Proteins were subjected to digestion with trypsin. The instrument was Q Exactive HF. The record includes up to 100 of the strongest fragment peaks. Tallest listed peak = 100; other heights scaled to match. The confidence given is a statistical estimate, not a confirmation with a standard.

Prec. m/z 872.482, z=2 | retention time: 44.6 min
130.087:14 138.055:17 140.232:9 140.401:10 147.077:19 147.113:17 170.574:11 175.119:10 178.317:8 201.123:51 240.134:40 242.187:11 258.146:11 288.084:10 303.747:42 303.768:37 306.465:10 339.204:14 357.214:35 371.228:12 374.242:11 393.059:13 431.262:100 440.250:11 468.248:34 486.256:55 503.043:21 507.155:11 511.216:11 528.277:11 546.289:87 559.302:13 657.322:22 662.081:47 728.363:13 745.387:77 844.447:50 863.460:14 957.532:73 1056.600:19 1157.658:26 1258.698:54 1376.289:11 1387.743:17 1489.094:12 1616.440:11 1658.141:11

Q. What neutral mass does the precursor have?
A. It comes to 1742.949 Da, via (m/z − 1.00728) × 2.

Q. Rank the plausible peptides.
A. DLKETTVLVAQN(+0.98)GNIK (confidence 99%)

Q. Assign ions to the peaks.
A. 431.262 (y4), 546.289 (y5), 745.387 (y7), 957.532 (y9), 486.256 (b4), 1258.698 (y12), 201.123 (a2), 844.447 (y8), 240.134 (internal-KE-H2O), 357.214 (b3), 468.248 (b4-H2O), 1157.658 (y11), 657.322 (y6-NH3), 1056.600 (y10), 1387.743 (y13), 147.113 (y1), 130.087 (y1-NH3), 339.204 (b3-H2O), 728.363 (y7-NH3), 371.228 (internal-LKE), 242.187 (y2-H2O), 258.146 (internal-KE), 374.242 (y3)

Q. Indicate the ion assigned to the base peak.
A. The ion observed at m/z 431.262 is y4. It represents the last 4 residues (GNIK), charge 1+.

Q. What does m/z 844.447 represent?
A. m/z 844.447 represents y8, namely the last 8 residues (VAQNGNIK), charge 1+.